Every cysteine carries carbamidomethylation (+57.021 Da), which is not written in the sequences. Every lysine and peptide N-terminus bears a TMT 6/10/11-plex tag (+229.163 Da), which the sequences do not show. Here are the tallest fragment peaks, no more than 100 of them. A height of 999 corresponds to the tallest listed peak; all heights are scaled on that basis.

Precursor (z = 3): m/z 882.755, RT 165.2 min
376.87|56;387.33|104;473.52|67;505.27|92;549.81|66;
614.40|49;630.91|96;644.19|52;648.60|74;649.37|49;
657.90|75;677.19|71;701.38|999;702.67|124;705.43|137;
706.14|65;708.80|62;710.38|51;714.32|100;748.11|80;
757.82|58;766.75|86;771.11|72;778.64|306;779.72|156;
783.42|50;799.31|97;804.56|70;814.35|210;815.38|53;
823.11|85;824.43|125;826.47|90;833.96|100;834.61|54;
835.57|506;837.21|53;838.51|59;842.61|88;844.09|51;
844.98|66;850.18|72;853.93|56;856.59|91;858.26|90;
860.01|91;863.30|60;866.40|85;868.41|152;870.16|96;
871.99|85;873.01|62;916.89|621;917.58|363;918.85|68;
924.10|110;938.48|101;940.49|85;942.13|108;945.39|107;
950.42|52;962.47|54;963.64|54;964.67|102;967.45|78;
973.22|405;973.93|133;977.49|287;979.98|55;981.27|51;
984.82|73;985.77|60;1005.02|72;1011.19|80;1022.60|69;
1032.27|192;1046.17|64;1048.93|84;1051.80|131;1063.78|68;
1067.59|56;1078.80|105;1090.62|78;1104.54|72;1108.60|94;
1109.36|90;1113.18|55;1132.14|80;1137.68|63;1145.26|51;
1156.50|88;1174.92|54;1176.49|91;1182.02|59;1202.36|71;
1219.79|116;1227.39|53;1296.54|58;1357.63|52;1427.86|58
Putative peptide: QNS(ph)ATESAESIEIYIPEAQTR [65%] or QNSAT(ph)ESAESIEIYIPEAQTR [20%] or QNSATES(ph)AESIEIYIPEAQTR [15%]
Too few site-determining ions to place the modification firmly.
From protein: Disks large-associated protein 1 (Dlgap1, Q9D415)
Protein positions: 971-991
Species: Mus musculus
Marked peaks for the leading candidate: y6+ 701.38, b11-H2O++ 705.43, b11++ 714.32, b12++ 778.64, y7+ 814.35, y7+ 13C 815.38, b13-H2O++ 826.47, b13++ 835.57, y15++ 853.93, b14-H3PO4++ 868.41, b14++ 916.89, b6+ 940.49, b15-H2O++ 964.67, b15++ 973.93, y8+ 977.49, y9+ 1090.62, y20++ 1145.26, y10+ 1219.79, b10-H2O+ 1296.54

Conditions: Sample species: Mus musculus. The sample: material: striatum; treatment: L-DOPA; extract: phosphopeptide enrichment (Fe-NTA). enzyme=trypsin. For these measurements the instrument was Orbitrap Fusion and fragmentation was done by CID. Fragment m/z values are accurate only to about 0.5.